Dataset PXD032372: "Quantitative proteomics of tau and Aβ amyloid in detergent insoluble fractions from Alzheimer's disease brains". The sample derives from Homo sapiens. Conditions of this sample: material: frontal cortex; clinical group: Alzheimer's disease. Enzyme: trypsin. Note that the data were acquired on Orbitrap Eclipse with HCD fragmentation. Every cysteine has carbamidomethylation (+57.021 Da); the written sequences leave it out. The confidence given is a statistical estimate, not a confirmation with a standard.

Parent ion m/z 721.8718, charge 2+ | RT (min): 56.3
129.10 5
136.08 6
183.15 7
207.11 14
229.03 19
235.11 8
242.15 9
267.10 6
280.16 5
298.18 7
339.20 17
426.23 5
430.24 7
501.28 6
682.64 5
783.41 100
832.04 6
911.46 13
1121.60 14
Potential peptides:
#1 SFSPLQPGQAPTGR: fairly high
PTMs: none
Elemental formula: C63H99N19O20
Error: -1.6 ppm
Protein: Autophagy-related protein 9A (ATG9A, Q7Z3C6)
Taxon: Homo sapiens
Peak annotations:
ion	m/z
a2	207.11
b2	235.11
int. LQ	242.15
int. SPL-H2O	280.16
int. SPL	298.18
int. PLQ	339.20
int. SPLQ	426.23
y4	430.24
y5	501.28
y8	783.41
y9	911.46
y11	1121.60